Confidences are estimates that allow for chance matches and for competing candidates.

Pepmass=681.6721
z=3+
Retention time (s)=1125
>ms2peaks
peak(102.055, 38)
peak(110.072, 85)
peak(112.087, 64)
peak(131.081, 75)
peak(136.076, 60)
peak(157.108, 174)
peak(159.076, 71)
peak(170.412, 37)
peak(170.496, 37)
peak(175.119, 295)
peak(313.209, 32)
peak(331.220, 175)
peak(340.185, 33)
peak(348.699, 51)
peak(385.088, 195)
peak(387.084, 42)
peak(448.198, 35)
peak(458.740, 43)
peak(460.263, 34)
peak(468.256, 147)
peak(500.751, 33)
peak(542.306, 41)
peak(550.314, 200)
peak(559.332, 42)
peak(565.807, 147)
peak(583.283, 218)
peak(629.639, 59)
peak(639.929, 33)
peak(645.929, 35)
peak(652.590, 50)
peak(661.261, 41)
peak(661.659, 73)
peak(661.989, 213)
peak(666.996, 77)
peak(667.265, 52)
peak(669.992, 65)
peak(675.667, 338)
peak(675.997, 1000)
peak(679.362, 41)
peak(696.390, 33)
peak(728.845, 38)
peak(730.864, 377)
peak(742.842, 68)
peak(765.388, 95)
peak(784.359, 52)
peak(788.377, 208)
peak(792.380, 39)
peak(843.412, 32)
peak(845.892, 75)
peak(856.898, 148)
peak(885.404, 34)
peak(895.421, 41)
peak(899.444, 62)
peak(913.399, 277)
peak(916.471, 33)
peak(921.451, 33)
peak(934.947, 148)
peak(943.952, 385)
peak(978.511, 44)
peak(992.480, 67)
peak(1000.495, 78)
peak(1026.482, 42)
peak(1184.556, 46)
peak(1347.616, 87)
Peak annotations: 175.12 [y1 +R]; 331.22 [y2 +R]; 460.26 [y3 +E]; 559.33 [y4 +V]; 696.39 [y5 +H]; 348.70 [y5 2+]; 916.47 [y7 +GY]; 458.74 [y7 2+]; 565.81 [y9 2+ +IT]; 730.86 [y13 2+]; 788.38 [y14 2+ +D]; 845.89 [y15 2+ +D]; 895.42 [y16 2+ +V]; 943.95 [y17 2+ +P]; 629.64 [y17 3+]; 468.26 [b4]; 583.28 [b5 +D]; 784.36 [b8 +GGS]; 913.40 [b9 +E]; 1026.48 [b10 +I]; 1184.56 [b12 +TG]; 1347.62 [b13 +Y]; 742.84 [b14 2+ +H]; 792.38 [b15 2+ +V]; 856.90 [b16 2+ +E]; 934.95 [b17 2+ +R]; 157.11 [y1-H2O]; 313.21 [y2-H2O]; 542.31 [y4-NH3]; 679.36 [y5-NH3]; 340.19 [y5-NH3 2+]; 899.44 [y7-NH3]; 1000.50 [y8-NH3]; 500.75 [y8-NH3 2+]; 448.20 [b9-H2O 2+]; 885.40 [a9]; 675.67 [prec-H2O 3+]; 676.00 [prec-NH3 3+]; 131.08 [int TG-CO]; 159.08 [int TG]; 102.06 [imm E]; 110.07 [imm H]; 112.09 [imm R-NH3]; 136.08 [imm Y]
Rank 1: RPVDDGGSEITGYHVERR - very strong, 99%
Mods: none | Molecular formula: C85H135N29O30 | Calculated monoisotopic mass: 2041.9930 Da | Bond coverage: 15 of 17 | Protein: Titin (TTN, Q8WZ42) | Location: 21521-21538 | Species: Homo sapiens | Precursor neutral mass: 2041.994 Da | Stretches of unproven order: G6-S8

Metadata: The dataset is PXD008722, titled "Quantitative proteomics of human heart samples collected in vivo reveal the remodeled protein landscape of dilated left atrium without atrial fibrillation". Derived from Homo sapiens. The sample: material: right atrium biopsy; clinical group: mitral valve regurgitation; fraction: 7. For digestion, trypsin was used. Instrument used: Q Exactive. Fragmentation used: HCD.